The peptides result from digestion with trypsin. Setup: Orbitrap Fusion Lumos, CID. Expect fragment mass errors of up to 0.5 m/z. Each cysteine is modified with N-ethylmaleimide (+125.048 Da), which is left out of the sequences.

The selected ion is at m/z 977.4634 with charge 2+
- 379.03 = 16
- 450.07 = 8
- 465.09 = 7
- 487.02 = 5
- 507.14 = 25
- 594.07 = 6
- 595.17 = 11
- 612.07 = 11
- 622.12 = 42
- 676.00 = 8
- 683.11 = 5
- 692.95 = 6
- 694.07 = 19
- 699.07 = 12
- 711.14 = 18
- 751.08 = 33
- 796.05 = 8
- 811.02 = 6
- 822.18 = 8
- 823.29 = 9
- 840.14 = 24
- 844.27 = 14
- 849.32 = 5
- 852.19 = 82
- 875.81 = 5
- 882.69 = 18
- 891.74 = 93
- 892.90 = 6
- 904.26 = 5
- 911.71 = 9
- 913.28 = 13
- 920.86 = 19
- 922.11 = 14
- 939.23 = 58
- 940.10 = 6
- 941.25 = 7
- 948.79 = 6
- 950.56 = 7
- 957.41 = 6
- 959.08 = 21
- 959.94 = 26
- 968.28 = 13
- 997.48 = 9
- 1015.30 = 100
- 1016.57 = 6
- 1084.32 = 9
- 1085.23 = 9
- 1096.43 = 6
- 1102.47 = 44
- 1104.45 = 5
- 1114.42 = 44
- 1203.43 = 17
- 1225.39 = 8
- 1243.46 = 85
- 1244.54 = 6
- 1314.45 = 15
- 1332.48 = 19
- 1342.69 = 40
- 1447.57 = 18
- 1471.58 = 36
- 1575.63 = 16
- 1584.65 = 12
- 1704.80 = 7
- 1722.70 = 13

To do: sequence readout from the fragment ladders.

A neutral mass of 1952.912 Da follows from the precursor at m/z 977.4634 with charge 2+.

y ions, from the C-terminus, starting at water plus a proton (19.018):
y ion 379.03: +360.01 = a gap, left open
y ion 450.07: +71.04 = A
y ion 507.14: +57.07 = G
y ion 622.12: +114.98 = D
y ion 751.08: +128.96 = E
y ion 852.19: +101.11 = T
y ion 1015.30: +163.11 = Y
y ion 1114.42: +99.12 = V
y ion 1243.46: +129.04 = E
y ion 1342.69: +99.23 = V
y ion 1471.58: +128.89 = E
y ion 1584.65: +113.07 = L/I
How far from the last y ion to MH+? 369.27 = a gap, left open

b series, reading in from the N-terminus, initial value a proton (1.007):
b ion 612.07: +611.06 = a gap, left open
b ion 711.14: +99.07 = V
b ion 840.14: +129.00 = E
b ion 939.23: +99.09 = V
b ion 1102.47: +163.24 = Y
b ion 1203.43: +100.96 = T
b ion 1332.48: +129.05 = E
b ion 1447.57: +115.09 = D
b ion 1575.63: +128.06 = a gap that may be K/Q, or A + G (this step gives no order)
b ion 1722.70: +147.07 = F
From the last b ion to the whole peptide (MH+, less water): 213.21 = a gap that may be G + R, or N + V (this step gives no order)

These singly charged ions give only part of the sequence: <gap 369.27>LEVEVYTEDGAF<gap 213.21>. L is written for L/I.

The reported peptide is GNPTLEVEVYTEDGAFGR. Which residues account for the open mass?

The gap of 369.27 is GNPT, calculated 369.165.
The gap of 213.21 is GR, calculated 213.123.
Whole peptide: calculated 1952.912 Da, measured 1952.912.

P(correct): 0.99
Annotation: 1015.30 = y9 | 891.74 = y16(2+) | 1243.46 = y11 | 852.19 = y8 | 939.23 = b9 | 1114.42 = y10 | 1102.47 = b10 | 622.12 = y6 | 1342.69 = y12 | 1471.58 = y13 | 751.08 = y7 | 507.14 = y5 | 840.14 = b8 | 1332.48 = b12 | 694.07 = b7-NH3 | 1447.57 = b13 | 711.14 = b7 | 1203.43 = b11 | 379.03 = y3 | 1575.63 = b15 | 1314.45 = b12-H2O | 1722.70 = b16 | 968.28 = precursor-H2O(2+) | 1584.65 = y14 | 595.17 = b6-NH3 | 612.07 = b6 | 1084.32 = b10-H2O | 823.29 = b8-NH3 | 1225.39 = y11-H2O | 822.18 = b8-H2O | 450.07 = y4 | 465.09 = b5-H2O | 940.10 = b9 M+1 | 1096.43 = y10-H2O | 1244.54 = y11 M+1 | 948.79 = y17(2+) | 594.07 = b6-H2O | 683.11 = a7